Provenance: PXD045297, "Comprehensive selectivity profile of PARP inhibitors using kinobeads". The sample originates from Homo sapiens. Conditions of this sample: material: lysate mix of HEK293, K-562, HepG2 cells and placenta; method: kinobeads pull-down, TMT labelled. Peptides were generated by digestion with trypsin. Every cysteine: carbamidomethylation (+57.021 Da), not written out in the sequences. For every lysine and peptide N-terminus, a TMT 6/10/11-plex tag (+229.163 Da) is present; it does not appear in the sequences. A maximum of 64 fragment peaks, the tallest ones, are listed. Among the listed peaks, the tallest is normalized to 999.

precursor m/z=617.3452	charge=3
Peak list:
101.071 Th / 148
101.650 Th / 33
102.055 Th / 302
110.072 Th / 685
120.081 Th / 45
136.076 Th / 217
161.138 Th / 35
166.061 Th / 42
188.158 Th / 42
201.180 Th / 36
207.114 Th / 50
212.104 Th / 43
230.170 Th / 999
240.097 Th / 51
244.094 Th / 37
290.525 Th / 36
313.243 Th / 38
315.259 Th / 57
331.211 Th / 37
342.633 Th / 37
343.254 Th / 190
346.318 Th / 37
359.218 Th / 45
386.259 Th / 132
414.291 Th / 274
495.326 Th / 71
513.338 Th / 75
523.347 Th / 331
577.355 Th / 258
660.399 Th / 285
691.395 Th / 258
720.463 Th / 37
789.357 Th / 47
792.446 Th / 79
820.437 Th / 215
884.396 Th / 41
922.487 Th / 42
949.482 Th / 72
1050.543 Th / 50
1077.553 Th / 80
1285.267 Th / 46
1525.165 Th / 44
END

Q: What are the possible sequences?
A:
  LAYNEEQIHKF | 0.99

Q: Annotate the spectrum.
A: 101.071 (immonium Q), 102.055 (immonium E), 110.072 (immonium H), 120.081 (immonium F), 136.076 (immonium Y), 230.170 (tag ion), 244.094 (int. NE), 315.259 (a1+), 343.254 (b1+), 414.291 (b2+), 495.326 (int. HK), 523.347 (y2+), 577.355 (b3+), 660.399 (y3+), 691.395 (b4+), 792.446 (a5+), 820.437 (b5+), 949.482 (b6+), 1077.553 (b7+)